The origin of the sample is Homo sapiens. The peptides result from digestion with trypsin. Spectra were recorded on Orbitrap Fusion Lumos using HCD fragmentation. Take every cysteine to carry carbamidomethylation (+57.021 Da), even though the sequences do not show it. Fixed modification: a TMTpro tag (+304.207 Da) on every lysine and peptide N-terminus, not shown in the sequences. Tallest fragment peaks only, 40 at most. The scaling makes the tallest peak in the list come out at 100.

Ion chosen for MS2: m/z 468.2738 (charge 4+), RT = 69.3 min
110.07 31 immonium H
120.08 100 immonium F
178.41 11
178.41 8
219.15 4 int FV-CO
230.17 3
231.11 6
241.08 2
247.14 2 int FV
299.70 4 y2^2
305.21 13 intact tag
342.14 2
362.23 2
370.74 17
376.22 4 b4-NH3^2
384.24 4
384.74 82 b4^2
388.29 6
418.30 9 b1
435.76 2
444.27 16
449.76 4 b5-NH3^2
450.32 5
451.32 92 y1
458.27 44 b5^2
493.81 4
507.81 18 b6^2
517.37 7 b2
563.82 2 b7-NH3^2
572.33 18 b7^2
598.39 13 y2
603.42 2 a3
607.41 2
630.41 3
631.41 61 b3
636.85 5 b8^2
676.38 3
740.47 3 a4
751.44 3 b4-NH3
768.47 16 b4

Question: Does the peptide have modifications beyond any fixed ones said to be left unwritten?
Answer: Modifications to report: none.

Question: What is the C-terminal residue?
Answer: Lysine, written K.

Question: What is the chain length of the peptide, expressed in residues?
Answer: Length: 10 residues.

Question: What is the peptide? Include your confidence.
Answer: LVNHFVEEFK, probability 0.99

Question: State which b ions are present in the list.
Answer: b1, b2, b3, b4, b5, b6, b7 and b8.

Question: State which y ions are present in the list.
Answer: y1 and y2.

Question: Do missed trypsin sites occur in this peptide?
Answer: No.

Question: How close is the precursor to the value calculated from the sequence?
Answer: Error +0.8 ppm vs. calculated m/z 468.2734.